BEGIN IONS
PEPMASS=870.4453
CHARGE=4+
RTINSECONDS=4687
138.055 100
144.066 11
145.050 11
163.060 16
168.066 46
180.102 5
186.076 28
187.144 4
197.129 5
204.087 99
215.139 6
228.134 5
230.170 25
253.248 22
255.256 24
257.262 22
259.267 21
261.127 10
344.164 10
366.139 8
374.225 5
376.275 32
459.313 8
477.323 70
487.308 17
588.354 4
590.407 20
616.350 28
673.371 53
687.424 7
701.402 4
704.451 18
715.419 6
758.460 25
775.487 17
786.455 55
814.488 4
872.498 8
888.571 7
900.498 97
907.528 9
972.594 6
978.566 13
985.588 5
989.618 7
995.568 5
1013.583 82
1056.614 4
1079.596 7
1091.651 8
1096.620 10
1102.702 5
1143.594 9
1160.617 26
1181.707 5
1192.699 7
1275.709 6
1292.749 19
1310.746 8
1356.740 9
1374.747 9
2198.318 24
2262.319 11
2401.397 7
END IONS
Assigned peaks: -
Shortlist: unassigned
Measured neutral mass: 3477.752 Da

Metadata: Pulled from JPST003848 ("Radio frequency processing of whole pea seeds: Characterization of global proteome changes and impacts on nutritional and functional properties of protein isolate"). Organism of origin: Lathyrus oleraceus subsp. oleraceus. Conditions of this sample: material: seed protein isolate. Protease for the digest: trypsin. MS used: Q Exactive.